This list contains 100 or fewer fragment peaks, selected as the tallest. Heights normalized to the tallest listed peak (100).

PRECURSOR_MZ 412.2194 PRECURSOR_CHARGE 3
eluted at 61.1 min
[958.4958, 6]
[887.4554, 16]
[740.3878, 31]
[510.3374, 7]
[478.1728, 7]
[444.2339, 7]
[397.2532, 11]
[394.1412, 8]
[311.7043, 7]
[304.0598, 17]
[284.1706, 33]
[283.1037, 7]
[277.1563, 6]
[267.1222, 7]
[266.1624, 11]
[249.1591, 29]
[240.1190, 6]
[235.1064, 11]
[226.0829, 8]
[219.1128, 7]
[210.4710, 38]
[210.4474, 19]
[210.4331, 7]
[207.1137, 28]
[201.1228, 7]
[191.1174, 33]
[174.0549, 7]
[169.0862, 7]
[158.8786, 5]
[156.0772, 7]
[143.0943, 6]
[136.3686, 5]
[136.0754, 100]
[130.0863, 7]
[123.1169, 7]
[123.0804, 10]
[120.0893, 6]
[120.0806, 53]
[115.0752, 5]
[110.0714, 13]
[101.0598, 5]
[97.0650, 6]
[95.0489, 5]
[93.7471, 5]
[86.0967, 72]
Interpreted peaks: imm(L/I) at 86.0967 | imm(H) at 110.0714 | imm(F) at 120.0806 | y1-NH3 at 130.0863 | imm(Y) at 136.0754 | AF-CO internal at 191.1174 | YA-CO internal at 207.1137 | AF internal at 219.1128 | YA internal at 235.1064 | a2 at 249.1591 | y2-H2O at 266.1624 | b2 at 277.1563 | y2 at 284.1706 | y3 at 397.2532 | y7^2 at 444.2339 | y4 at 510.3374 | y6 at 740.3878 | y7 at 887.4554 | y8 at 958.4958
Hits: {"LYAFDDLIHK": "99%"}
Precursor mass error: -2.4 ppm; Matched intensity: 68%; Cleavages seen: 6 of 9; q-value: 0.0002; Species: Toxoplasma gondii; Neutral mass: 1233.636 Da; Residues whose order the peaks leave open: L1-Y2, H9-K10

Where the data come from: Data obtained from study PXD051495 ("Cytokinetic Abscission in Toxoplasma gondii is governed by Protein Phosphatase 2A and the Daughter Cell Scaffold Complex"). Biological source: Toxoplasma gondii. The proteins were cleaved with trypsin. Instrument used: Q Exactive HF.